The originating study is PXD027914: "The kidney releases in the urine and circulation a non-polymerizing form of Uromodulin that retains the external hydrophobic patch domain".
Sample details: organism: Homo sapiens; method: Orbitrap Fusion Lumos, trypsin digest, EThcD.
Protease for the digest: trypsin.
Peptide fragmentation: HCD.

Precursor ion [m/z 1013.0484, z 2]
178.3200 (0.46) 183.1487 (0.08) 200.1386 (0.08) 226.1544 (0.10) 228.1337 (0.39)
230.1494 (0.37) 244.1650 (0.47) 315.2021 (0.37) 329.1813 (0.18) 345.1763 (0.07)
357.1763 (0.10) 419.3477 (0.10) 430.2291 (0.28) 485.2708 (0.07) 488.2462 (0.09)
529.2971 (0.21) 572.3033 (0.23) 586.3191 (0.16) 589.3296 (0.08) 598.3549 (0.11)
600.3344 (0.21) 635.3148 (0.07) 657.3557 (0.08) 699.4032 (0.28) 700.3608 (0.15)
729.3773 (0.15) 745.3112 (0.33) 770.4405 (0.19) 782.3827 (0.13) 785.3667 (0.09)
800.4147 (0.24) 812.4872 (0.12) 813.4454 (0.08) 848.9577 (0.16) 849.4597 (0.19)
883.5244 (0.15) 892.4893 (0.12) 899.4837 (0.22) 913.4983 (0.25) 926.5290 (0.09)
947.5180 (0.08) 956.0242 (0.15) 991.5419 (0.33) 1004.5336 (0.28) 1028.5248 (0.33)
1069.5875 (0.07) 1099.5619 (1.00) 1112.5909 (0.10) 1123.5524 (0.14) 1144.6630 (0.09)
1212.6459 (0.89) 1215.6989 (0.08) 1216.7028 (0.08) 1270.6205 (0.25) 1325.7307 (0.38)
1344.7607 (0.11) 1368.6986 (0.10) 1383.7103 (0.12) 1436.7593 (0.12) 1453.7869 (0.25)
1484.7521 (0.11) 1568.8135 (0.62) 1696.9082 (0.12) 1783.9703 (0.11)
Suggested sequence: [+43.0058]-AITKDQLIADLAEAVDAPK
Estimated confidence: tentative, 45%
Other contenders: [+43.0058]-ALTKDQLIADLAEAVDAPK [tentative, 45%]
Leucine and isoleucine cannot be told apart here.
Assigned peaks for the first candidate: a2 at 200.1386, y2-H2O at 226.1544, b2 at 228.1337, internal-TK at 230.1494, y2 at 244.1650, y3 at 315.2021, b3 at 329.1813, internal-TKD at 345.1763, internal-DQL at 357.1763, y4 at 430.2291, internal-KDQL at 485.2708, y5 at 529.2971, b5 at 572.3033, y6 at 600.3344, b6 at 700.3608, y7 at 729.3773, y8 at 800.4147, b7 at 813.4454, y16²⁺ at 848.9577, y16²⁺ iso1 at 849.4597, y17²⁺ at 899.4837, y9 at 913.4983, b8 at 926.5290, y18-NH3²⁺ at 947.5180, y18²⁺ at 956.0242, prec-NH3²⁺ at 1004.5336, y10 at 1028.5248, y11 at 1099.5619, b10 at 1112.5909, y12 at 1212.6459, y13 at 1325.7307, y14-NH3 at 1436.7593, y14 at 1453.7869, y15 at 1568.8135, y16 at 1696.9082